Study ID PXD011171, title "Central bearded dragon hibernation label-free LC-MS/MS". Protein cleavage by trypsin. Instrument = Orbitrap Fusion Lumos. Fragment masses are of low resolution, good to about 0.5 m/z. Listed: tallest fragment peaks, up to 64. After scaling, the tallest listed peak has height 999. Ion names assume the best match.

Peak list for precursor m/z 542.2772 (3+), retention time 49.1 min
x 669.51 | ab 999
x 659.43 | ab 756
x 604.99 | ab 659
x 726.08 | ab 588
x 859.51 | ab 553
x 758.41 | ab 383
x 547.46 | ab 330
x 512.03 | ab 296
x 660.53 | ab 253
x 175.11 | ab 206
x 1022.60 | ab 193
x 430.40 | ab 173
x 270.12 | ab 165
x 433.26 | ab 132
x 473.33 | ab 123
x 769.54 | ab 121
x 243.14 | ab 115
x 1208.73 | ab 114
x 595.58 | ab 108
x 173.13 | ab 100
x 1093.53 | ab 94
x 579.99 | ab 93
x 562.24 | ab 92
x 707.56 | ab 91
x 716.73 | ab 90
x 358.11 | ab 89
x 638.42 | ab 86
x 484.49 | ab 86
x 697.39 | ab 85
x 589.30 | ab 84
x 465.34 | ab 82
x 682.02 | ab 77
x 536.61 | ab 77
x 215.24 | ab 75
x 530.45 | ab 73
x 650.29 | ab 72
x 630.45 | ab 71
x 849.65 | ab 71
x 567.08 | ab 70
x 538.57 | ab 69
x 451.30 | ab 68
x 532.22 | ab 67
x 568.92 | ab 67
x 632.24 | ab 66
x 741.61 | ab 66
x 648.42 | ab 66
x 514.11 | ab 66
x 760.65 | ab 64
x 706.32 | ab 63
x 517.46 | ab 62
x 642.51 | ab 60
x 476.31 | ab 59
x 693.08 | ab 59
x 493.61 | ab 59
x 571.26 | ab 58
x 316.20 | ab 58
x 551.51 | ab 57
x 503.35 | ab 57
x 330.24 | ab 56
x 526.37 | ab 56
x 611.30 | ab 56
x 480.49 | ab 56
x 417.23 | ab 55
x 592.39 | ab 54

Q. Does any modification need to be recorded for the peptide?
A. Negative.

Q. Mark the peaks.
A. 175.11 -> y1 or b2; 270.12 -> b3-H2O; 330.24 -> y6++; 417.23 -> b4; 430.40 -> y8++; 473.33 -> y4; 484.49 -> y13+++; 512.03 -> y9++; 532.22 -> b5; 547.46 -> y10++; 604.99 -> y11++; 659.43 -> y6; 660.53 -> y6 M+1; 669.51 -> y12++; 726.08 -> y13++ or b14++; 758.41 -> y7; 769.54 -> y14++; 859.51 -> y8; 1022.60 -> y9; 1093.53 -> y10; 1208.73 -> y11

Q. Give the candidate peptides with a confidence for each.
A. SSLEDAYTVGEGLKR
Assignment confidence: 0.99

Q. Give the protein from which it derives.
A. IQ motif and SEC7 domain-containing protein 2 isoform X1 (IQSEC2, A0ABM5FQ86), residues 1144 to 1158.

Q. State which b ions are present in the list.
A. b4 and b5.

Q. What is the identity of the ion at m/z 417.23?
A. The ion observed at m/z 417.23 is b4. It represents the first 4 residues (SSLE), charge 1+.